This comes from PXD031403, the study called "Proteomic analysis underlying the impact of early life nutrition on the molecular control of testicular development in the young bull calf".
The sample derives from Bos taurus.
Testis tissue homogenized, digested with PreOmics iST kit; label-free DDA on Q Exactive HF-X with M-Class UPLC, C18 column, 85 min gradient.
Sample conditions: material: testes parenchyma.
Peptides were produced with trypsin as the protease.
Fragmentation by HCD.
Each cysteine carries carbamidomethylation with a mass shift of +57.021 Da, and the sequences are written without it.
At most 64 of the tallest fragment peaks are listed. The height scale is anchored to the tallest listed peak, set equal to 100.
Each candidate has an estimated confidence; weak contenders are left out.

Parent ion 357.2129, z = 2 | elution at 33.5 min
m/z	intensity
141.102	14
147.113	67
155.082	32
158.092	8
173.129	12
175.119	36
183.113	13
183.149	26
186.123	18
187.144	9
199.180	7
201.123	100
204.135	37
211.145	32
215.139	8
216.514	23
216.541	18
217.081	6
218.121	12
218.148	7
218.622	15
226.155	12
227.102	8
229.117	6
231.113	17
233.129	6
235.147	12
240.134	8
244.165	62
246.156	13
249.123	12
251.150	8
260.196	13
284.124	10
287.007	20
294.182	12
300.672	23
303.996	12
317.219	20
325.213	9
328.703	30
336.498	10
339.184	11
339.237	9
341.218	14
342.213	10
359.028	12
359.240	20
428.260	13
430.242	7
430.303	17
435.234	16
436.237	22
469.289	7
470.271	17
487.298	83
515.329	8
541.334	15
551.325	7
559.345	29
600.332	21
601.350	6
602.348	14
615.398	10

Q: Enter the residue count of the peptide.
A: 7 residues.

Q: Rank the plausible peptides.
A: GPELLGK (confidence 99%)

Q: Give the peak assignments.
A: 147.113 [y(1)+] | 155.082 [b(2)+] | 186.123 [y(2)-H2O+] | 204.135 [y(2)+] | 284.124 [b(3)+] | 317.219 [y(3)+] | 328.703 [y(6)++] | 430.303 [y(4)+] | 541.334 [y(5)-H2O+] | 559.345 [y(5)+]

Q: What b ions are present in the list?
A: b2 and b3.